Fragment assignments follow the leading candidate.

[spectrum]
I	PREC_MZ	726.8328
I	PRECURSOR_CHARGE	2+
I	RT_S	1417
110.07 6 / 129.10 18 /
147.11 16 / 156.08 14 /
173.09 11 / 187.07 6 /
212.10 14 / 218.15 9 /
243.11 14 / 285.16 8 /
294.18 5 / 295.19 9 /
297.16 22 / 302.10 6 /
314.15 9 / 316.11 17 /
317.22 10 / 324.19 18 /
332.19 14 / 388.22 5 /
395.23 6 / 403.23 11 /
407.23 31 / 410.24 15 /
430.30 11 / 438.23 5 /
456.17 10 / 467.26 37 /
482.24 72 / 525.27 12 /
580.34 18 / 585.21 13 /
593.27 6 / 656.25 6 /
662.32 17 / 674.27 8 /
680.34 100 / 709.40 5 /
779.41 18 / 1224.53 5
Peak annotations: 156.08 -> y1, 243.11 -> y2, 314.15 -> y3, 482.24 -> y5, 680.34 -> y7, 779.41 -> y8, 173.09 -> b2, 662.32 -> y7-H2O, 212.10 -> b3-H2O, 456.17 -> b5-H2O, 585.21 -> b6-H2O, 656.25 -> b7-H2O, 187.07 -> int GE, 302.10 -> int GED, 316.11 -> int DEA, 395.23 -> int VPTP, 438.23 -> int PTPAA, 525.27 -> int PTPAAS, 110.07 -> Imm-H
Peptide call: ATGEDEAVPTPAASH
Reliability: 0.99
Alternatives: none
Modified residues: none | Calculated monoisotopic mass: 1451.6529 Da | Bond coverage: 7 of 14 | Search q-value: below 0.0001 | Protein match: Efflux transporter, HAE1 family, inner membrane component (MXAN_5032, Q1D2D6) | Protein's organism: Myxococcus xanthus

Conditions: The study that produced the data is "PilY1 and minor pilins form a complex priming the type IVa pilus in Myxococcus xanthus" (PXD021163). The sample originates from Myxococcus xanthus DK 1622. Sample details: strain: DK1622 derivative. The digest was prepared with trypsin. MS instrument: Q Exactive.